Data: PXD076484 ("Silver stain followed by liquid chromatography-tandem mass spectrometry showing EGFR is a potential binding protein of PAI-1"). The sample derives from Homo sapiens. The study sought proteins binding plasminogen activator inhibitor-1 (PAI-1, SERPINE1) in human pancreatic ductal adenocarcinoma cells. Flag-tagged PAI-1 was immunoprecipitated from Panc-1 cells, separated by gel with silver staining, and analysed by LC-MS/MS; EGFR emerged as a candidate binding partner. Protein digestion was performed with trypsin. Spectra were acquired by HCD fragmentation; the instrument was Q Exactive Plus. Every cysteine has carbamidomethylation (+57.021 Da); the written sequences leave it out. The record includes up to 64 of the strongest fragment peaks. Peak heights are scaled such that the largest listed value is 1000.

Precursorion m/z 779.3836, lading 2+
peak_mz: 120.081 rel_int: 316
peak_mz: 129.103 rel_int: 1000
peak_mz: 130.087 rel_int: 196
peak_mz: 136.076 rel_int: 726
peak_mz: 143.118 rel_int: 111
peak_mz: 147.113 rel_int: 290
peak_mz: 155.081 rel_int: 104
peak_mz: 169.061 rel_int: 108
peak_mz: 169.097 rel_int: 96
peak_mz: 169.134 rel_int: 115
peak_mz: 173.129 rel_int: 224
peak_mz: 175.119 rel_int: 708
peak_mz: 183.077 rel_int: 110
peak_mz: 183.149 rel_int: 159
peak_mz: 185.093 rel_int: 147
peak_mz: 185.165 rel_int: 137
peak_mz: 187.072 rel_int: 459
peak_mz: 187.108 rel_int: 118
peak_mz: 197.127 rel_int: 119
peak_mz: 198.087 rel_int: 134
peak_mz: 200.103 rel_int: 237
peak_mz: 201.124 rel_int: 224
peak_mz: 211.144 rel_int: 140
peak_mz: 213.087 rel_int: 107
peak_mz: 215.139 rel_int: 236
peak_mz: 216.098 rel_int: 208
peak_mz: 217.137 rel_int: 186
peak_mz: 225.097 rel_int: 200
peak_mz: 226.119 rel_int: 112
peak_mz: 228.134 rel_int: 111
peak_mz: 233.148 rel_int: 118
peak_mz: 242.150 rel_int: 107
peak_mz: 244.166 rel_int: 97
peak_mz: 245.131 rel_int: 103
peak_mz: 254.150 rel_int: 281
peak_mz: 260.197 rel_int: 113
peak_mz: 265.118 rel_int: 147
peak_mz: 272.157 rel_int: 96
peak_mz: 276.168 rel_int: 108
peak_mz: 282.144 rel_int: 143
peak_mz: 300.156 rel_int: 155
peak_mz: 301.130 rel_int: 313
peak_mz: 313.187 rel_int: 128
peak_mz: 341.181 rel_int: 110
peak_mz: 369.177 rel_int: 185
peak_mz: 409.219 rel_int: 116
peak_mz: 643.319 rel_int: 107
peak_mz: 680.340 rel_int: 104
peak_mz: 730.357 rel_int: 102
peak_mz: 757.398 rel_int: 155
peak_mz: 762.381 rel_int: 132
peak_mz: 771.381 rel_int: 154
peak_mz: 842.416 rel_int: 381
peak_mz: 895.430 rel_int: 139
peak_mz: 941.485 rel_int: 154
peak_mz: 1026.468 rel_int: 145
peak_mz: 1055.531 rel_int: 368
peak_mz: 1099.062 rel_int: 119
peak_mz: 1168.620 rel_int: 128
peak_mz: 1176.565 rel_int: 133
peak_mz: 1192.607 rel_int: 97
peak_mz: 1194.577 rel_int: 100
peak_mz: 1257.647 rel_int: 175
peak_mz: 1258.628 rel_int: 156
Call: EGISQEALHTQMLT
P(correct): 0.85
Not ruled out: none of these (prob. 0.15)
Modifications: none | Calculated monoisotopic mass: 1556.7505 Da | Mass error: +1.4 ppm | Intensity explained: 15% | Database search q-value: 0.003 | Protein match: Talin-1 (TLN1, Q9Y490) | Residues: 1691-1704 | Neutral mass: 1556.753 Da | Peptide ends: one end was not made by the enzyme | Order not shown by the fragments: E1-G2, S4-L8, H9-Q11, L13-T14
Marked peaks:
| m/z | ion |
|---|---|
| 187.072 | b2 |
| 215.139 | y2-18 |
| 369.177 | b4-18 |
| 300.156 | b3 |
| 282.144 | b3-18 |
| 1176.565 | b11-18 |
| 233.148 | y2 |
| 169.061 | b2-18 |
| 730.357 | y6 |
| 1194.577 | b11 |
| 272.157 | a3 |